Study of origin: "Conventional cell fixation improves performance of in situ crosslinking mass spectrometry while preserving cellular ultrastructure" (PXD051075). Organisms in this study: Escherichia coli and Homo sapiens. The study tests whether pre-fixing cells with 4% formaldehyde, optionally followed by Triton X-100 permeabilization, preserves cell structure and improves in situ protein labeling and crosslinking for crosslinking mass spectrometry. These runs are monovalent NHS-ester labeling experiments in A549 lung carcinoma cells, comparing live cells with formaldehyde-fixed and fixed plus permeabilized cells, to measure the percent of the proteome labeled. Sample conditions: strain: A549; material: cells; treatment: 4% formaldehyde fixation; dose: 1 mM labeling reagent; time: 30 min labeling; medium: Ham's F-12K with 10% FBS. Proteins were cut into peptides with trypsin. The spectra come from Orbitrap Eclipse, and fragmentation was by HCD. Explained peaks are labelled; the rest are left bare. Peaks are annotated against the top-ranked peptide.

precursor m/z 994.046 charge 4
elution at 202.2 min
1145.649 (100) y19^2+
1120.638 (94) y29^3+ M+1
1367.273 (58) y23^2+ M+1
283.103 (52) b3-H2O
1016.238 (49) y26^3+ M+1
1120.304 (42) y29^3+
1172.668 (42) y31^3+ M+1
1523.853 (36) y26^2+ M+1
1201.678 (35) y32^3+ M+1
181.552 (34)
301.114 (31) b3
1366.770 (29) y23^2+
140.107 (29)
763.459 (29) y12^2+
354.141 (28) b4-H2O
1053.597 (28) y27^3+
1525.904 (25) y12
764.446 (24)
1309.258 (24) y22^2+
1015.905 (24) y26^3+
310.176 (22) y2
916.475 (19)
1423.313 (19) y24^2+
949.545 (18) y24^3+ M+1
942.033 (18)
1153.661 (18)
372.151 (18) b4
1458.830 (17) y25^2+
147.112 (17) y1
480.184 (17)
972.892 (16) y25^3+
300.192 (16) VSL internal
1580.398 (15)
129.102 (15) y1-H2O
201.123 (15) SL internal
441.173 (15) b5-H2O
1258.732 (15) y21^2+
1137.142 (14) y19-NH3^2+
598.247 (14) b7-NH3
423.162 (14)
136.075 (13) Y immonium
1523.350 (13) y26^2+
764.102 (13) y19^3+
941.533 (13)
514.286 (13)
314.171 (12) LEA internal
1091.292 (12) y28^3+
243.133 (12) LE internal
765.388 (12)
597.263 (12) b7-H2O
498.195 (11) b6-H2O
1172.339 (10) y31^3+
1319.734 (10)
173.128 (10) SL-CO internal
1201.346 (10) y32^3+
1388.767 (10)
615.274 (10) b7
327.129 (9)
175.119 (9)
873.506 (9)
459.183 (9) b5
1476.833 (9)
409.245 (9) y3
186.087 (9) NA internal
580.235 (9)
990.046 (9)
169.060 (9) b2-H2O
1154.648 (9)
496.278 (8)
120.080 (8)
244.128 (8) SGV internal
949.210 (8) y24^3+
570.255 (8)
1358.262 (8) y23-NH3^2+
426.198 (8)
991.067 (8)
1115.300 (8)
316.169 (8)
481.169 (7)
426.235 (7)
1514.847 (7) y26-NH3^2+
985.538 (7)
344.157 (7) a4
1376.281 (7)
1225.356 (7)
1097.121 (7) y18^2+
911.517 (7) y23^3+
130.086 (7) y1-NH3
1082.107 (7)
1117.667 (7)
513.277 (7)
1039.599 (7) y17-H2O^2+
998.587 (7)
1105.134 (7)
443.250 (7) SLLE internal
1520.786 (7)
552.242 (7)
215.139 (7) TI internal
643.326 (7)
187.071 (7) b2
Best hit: EGNASGVSLLEALDTILPPTRPTDK(prop)PLRLPLQDVYK
Conf.: 0.85
PTMs: propionylation on K25 | Intensity explained: 73% | Bonds covered: 19 of 35 | Protein's organism: Homo sapiens | Neutral mass: 3972.155 Da | Residues the ladder does not order: E1-G2, G6-V7, P19-D24, K25-D33